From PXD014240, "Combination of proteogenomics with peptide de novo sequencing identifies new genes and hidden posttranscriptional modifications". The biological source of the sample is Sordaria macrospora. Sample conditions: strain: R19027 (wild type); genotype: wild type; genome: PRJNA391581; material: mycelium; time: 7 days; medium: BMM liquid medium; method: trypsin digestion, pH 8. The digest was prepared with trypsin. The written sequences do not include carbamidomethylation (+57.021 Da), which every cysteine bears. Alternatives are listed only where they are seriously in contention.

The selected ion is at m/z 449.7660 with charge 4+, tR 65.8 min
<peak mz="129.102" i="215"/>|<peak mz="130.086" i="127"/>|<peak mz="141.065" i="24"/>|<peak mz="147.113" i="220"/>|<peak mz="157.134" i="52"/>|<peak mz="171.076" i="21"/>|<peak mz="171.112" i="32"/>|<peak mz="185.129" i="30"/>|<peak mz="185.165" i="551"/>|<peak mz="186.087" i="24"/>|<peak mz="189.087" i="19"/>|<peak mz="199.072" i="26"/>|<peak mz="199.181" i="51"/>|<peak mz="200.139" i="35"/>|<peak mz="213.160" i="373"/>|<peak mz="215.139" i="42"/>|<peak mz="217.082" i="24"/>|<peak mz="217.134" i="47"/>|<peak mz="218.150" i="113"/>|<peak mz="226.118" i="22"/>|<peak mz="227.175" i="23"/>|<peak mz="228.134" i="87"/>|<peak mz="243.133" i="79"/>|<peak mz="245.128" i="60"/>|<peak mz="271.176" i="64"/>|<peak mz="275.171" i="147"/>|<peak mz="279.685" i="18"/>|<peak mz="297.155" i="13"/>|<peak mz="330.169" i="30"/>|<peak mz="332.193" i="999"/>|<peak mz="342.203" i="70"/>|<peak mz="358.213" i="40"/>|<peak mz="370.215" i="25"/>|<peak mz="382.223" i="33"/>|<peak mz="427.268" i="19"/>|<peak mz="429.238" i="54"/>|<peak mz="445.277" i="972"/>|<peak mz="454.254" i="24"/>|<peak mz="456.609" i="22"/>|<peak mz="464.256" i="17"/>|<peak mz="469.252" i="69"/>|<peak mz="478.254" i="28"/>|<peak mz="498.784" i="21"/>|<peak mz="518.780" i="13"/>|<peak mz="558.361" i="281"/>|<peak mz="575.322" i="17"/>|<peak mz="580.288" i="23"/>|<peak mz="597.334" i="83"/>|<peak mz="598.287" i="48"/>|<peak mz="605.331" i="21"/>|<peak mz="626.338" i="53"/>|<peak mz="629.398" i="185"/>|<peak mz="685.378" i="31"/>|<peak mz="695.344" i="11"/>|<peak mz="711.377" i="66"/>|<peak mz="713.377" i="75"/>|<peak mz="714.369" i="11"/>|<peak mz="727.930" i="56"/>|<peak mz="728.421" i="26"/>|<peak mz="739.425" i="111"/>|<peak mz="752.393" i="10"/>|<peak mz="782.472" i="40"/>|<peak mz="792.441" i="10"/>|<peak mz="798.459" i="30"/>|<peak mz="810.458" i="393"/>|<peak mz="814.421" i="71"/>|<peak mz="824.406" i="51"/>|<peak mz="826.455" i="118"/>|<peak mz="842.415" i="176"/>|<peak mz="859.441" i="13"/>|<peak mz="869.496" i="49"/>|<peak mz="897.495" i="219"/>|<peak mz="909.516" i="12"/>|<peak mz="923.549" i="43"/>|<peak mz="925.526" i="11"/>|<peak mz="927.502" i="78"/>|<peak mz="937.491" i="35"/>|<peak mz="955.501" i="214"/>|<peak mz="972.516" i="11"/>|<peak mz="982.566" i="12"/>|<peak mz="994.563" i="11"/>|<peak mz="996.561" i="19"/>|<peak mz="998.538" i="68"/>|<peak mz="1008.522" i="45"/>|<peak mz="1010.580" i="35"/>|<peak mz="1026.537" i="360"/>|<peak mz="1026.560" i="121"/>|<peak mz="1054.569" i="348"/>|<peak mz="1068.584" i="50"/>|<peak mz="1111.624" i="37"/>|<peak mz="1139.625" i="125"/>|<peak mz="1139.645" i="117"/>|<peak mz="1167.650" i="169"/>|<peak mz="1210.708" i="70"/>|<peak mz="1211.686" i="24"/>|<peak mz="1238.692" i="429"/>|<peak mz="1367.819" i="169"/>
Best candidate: VLESPQRPFLAILGGAK, firm, 99%
Modifications: none
Monoisotopic mass: 1795.0356 Da
Explained intensity: 66%
Backbone bonds with an ion: 12 of 16
Protein match: Phosphoglycerate kinase (SMACR_03048, A0A8S8ZW14)
Location: 200-216
Observed mass: 1795.035 Da
Peaks accounted for: 129.102 [y1-H2O], 130.086 [y1-NH3], 147.113 [y1], 157.134 [int LA-CO], 171.112 [int LG], 185.129 [int LA], 185.165 [a2], 186.087 [int GGA], 189.087 [int ES-CO], 199.072 [int ES-H2O], 199.181 [int IL-CO], 200.139 [y2-H2O], 213.160 [b2], 215.139 [int LE-CO], 217.082 [int ES], 217.134 [int PF-CO], 218.150 [y2], 226.118 [int PQ], 227.175 [int IL], 228.134 [int LGG], 243.133 [int LE], 245.128 [int PF], 275.171 [y3], 279.685 [y6 2+], 332.193 [y4], 342.203 [b3], 358.213 [int PFL], 382.223 [int PQR], 429.238 [b4], 445.277 [y5], 454.254 [b8 2+], 456.609 [y13 3+], 469.252 [int SPQR], 518.780 [b9-H2O 2+], 558.361 [y6], 575.322 [b10-H2O 2+], 626.338 [int PQRPF], 629.398 [y7], 727.930 [y14 2+], 739.425 [int PQRPFL], 1054.569 [b9], 1167.650 [b10], 1238.692 [b11], 1367.819 [y13]